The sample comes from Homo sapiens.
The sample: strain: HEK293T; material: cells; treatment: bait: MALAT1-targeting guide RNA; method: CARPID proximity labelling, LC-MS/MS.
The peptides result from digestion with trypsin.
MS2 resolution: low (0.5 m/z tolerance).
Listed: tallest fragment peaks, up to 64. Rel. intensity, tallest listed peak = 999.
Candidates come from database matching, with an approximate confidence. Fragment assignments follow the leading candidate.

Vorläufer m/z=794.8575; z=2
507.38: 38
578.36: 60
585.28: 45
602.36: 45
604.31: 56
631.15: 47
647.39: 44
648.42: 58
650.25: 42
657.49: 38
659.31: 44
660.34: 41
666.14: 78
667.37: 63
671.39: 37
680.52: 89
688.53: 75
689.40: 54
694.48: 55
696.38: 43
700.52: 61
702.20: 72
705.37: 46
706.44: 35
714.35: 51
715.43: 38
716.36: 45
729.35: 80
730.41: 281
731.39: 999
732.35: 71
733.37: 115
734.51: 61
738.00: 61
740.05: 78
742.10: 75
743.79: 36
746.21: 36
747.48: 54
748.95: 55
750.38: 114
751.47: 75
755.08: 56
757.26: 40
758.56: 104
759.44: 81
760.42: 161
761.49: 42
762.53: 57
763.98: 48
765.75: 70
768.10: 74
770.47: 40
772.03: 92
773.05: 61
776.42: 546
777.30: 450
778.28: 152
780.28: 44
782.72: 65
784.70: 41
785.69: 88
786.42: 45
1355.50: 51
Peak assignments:
* 507.38 = y5
* 604.31 = y6
* 733.37 = y7
* 1355.50 = b13
* 716.36 = y7-NH3
* 785.69 = prec-H2O++
* 734.51 = y7 M+1
Candidates, best first:
1) GETTQTHTEPTGDSK	possible, 55%
2) anything else	possible, 45%